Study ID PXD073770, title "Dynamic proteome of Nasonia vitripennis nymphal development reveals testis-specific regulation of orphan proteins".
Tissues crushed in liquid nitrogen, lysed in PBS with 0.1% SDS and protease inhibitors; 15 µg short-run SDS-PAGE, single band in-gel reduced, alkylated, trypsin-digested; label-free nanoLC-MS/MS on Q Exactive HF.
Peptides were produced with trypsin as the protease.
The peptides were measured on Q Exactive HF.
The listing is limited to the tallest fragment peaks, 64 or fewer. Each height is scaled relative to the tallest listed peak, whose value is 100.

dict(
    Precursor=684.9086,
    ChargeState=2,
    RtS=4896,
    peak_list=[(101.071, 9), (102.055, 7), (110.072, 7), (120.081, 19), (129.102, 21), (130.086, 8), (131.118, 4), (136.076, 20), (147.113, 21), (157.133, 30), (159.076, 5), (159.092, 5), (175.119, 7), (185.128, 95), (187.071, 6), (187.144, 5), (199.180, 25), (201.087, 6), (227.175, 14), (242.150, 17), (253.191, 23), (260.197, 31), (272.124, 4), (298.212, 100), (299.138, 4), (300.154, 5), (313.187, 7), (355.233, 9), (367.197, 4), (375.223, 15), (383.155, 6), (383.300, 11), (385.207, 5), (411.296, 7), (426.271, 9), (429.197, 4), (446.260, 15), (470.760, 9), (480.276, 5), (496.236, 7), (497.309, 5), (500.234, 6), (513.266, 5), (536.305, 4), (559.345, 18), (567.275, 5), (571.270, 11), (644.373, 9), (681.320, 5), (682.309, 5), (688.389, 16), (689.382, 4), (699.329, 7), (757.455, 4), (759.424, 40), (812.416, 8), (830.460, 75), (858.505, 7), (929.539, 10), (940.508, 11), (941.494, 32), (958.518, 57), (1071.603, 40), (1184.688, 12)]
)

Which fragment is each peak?
147.113 y1, 260.197 y2, 375.223 y3, 446.260 y4, 559.345 y5, 688.389 y6, 759.424 y7, 830.460 y8, 958.518 y9, 1071.603 y10, 536.305 y10^2, 1184.688 y11, 185.128 b2, 298.212 b3, 411.296 b4, 129.102 y1-18, 130.086 y1-17, 940.508 y9-18, 941.494 y9-17, 470.760 y9-18^2, 157.133 a2, 383.300 a4, 159.076 internal-AD-28, 187.071 internal-AD, 199.180 internal-LL-28, 201.087 internal-AE, 227.175 internal-LL, 242.150 internal-LQ, 272.124 internal-AAE, 300.154 internal-LAD, 313.187 internal-LQA, 355.233 internal-LLQ, 385.207 internal-AAEL, 426.271 internal-ALLQ, 429.197 internal-ELAD, 101.071 Q immonium, 102.055 E immonium

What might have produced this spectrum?
1. LALLQAAELADIK	99%

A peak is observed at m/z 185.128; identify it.
It is b2 at m/z 185.128: the first 2 residues (LA), charge 1+.

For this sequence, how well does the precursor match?
The m/z should be 684.9085 in theory, so the error is +0.2 ppm.